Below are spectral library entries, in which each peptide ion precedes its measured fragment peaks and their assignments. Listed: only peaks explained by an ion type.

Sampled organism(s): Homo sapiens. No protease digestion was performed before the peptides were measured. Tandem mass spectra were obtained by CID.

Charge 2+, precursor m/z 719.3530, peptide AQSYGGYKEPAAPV
215.1388 [93] y2
286.1741 [41] y3
454.2654 [90] y5
603.2794 [23] b12-H2O^2
603.7807 [53] b12-NH3^2
612.2869 [60] b12^2
660.8184 [49] b13^2
710.3519 [102] parent-H2O^2
711.3986 [52] y7
966.4190 [27] b9-H2O
984.4385 [84] b9
988.5105 [80] y10
1152.5248 [96] b11
1206.5571 [41] b12-NH3
1223.5684 [999] b12
1238.6062 [101] y12
Est. probability: 0.99

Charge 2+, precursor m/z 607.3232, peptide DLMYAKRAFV
229.1141 [192] b2
265.1519 [79] y2
360.1592 [397] b3
427.7480 [266] y7^2
439.7263 [93] b7^2
475.2504 [67] b8^2
492.2914 [344] y4
493.2671 [999] y8^2
523.2188 [95] b4
548.7840 [178] b9^2
549.8089 [929] y9^2
594.2519 [80] b5
598.3099 [262] parent-H2O^2
620.3867 [408] y5
674.3948 [68] y6-NH3
691.4263 [965] y6
837.4626 [47] y7-NH3
854.4874 [839] y7
949.4897 [59] b8
985.5273 [270] y8
Est. probability: 0.99

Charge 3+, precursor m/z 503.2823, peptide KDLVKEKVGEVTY
244.1271 [17] b2
265.1167 [22] y2-H2O
283.1289 [125] y2
340.1912 [11] b3-NH3
456.2791 [20] b4
485.3090 [31] internal-VKEK
497.2786 [36] parent-H2O^3
497.6096 [37] parent-NH3^3
555.3102 [20] b10-NH3^2
563.8280 [34] b10^2
604.8495 [57] b11-NH3^2
613.3599 [276] b11^2
632.8525 [21] y11^2
654.8801 [120] b12-H2O^2
655.3752 [195] b12-NH3^2
663.8847 [999] b12^2
681.8617 [22] y12-NH3^2
682.3677 [35] y12-NH3^2+i
690.3732 [117] y12^2
Est. probability: 0.99

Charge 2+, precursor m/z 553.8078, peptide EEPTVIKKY
231.0944 [20] a2
241.0787 [21] b2-H2O
259.0934 [26] b2
310.1757 [31] y2
370.2803 [14] internal-IKK
416.2567 [13] y7-NH3^2
424.7662 [238] y7^2
438.2709 [22] y3
463.2682 [22] b8^2
480.2832 [27] y8-H2O^2
489.2829 [21] y8^2
538.2504 [25] b5-H2O
544.8026 [999] parent-H2O^2
669.3361 [12] b6
751.4680 [11] y6
848.5240 [114] y7
907.5087 [14] b8-H2O
925.5300 [12] b8
Est. probability: 0.99

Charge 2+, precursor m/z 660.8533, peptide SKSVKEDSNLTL
216.1327 [115] b2
233.1483 [199] y2
402.2359 [164] b4
530.3286 [115] b5
535.7779 [132] b10-H2O^2
536.2736 [245] b10-NH3^2
544.7806 [437] b10^2
586.3003 [562] b11-H2O^2
595.3087 [999] b11^2
641.3609 [75] b6-H2O
651.8503 [642] parent-H2O^2
774.3948 [180] b7
791.3788 [77] y7
919.4767 [143] y8
975.4750 [177] b9
1018.5522 [80] y9
1088.5498 [643] b10
1105.5740 [340] y10
Est. probability: 0.99

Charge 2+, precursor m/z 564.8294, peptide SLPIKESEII
374.2273 [13] y3
411.2543 [16] b4
464.7715 [999] y8^2
499.2827 [126] b9^2
718.3965 [17] y6
755.4239 [19] b7
831.4689 [12] y7
884.4794 [54] b8
928.5375 [125] y8
997.5465 [40] b9
Est. probability: 0.99